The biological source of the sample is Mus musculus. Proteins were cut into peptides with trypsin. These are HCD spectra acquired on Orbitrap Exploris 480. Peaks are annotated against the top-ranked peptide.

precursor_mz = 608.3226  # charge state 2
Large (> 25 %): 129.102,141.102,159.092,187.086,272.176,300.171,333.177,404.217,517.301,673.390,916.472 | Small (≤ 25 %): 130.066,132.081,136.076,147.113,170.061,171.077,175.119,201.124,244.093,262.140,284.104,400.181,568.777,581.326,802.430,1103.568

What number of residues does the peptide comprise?
11 residues.

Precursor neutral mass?
By the relation M = (m/z − 1.00728) × 2, M is 1214.631 Da.

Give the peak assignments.
y9 (916.472); a2 (272.176); y1-H2O (129.102); y7 (673.390); y5 (517.301); y3 (333.177); y4 (404.217); b2 (300.171); immonium W (159.092); y8 (802.430); y1 (147.113); y2 (262.140); internal NEGV (400.181); internal NE (244.093)

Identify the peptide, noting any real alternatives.
1. LWNEGVLAADK - secure

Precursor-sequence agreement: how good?
Calc. m/z 608.3220, error +0.9 ppm.

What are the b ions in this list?
b2.